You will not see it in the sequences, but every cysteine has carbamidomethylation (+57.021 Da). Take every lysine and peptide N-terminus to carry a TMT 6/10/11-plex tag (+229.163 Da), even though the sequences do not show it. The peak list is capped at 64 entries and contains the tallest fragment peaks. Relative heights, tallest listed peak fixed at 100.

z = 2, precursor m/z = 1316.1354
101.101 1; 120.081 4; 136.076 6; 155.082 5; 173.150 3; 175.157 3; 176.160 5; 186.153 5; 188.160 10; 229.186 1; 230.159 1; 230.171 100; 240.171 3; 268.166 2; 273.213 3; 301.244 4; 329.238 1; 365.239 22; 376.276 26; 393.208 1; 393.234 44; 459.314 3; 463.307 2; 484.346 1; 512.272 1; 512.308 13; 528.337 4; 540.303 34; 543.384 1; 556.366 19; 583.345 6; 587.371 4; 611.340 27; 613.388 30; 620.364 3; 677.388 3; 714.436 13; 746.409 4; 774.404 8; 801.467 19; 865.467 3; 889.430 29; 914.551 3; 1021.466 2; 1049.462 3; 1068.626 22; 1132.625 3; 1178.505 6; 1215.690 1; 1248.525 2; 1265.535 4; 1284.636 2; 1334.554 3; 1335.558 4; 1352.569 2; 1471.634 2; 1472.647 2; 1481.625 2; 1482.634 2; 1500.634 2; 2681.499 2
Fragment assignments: 376.276 y1; 620.364 y3; 677.388 y4; 865.467 y6; 1132.625 y9; 393.234 b1; 540.303 b2; 611.340 b3; 774.404 b4; 889.430 b5; 1049.462 b6; 1178.505 b7; 1265.535 b8; 1352.569 b9; 459.314 y2-CH4SO; 556.366 y3-CH4SO; 613.388 y4-CH4SO; 714.436 y5-CH4SO; 801.467 y6-CH4SO; 914.551 y7-CH4SO; 1068.626 y9-CH4SO; 1215.690 y10-CH4SO; 1334.554 b9-H2O; 1481.625 b10-H2O; 365.239 a1; 512.308 a2; 583.345 a3; 746.409 a4; 1021.466 a6; 155.082 internal-PG; 268.166 internal-PGI; 120.081 imm(F); 136.076 imm(Y); 230.171 intact tag; 1335.558 b9-H2O iso1; 1482.634 b10-H2O iso1
Candidate: YFAYDCESSFPGISTGPM[+15.9949]K
Assignment confidence: confident
Other candidates: n/a
PTMs: oxidation on M18; Calculated mass: 2630.2439 Da; Backbone bonds with an ion: 14 of 18; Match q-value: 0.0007; Taxon: Mus musculus; Observed mass: 2630.256 Da

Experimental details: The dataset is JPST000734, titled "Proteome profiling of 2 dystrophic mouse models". Sample source (organism): Mus musculus. Proteome profiling of tibialis anterior muscle from wild-type C57BL/6 mice and two dystrophin-deficient Duchenne muscular dystrophy models (mdx and mdx52) at three ages, with three mice per group. Each age was analysed as one TMT10 set containing all three genotypes, then fractionated by peptide isoelectric focusing. Recorded for this sample: strain: C57BL/6 background; material: tibialis anterior muscle; health: mixed: healthy and Duchenne muscular dystrophy models; time: 16 weeks of age; multiplexed genotypes: wild type, mdx, mdx52 (3 mice each); fraction: IEF fraction 43. enzyme=trypsin. Run on Q Exactive, fragmented with HCD.